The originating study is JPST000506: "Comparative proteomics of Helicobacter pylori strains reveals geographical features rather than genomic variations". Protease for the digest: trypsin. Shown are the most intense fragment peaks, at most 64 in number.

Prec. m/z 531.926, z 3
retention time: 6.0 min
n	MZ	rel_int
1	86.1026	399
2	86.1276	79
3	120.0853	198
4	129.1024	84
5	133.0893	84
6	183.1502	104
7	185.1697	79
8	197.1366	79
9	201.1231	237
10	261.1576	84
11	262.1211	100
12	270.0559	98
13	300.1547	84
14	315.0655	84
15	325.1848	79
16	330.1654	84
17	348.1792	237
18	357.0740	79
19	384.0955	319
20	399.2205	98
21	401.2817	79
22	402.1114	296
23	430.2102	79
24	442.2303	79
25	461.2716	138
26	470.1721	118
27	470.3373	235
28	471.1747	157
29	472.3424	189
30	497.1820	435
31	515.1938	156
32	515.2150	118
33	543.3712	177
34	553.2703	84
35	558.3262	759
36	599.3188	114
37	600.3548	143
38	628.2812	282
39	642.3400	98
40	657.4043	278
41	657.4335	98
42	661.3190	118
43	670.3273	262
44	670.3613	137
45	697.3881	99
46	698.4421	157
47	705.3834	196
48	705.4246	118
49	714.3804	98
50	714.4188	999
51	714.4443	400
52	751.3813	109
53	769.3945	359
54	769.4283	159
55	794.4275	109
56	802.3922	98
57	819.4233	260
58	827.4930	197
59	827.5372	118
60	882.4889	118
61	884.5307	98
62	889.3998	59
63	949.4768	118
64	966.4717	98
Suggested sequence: C[+39.9949]GNSLIFNFPLNSK (medium, 70%)
Labelled peaks:
  129.1024 y1-H2O
  384.0955 b4-H2O
  402.1114 b4
  461.2716 y4
  497.1820 b5-H2O
  515.1938 b5
  558.3262 y5
  628.2812 b6
  697.3881 y12 2+
  705.3834 y6
  819.4233 y7
  889.3998 b8
  949.4768 y8-NH3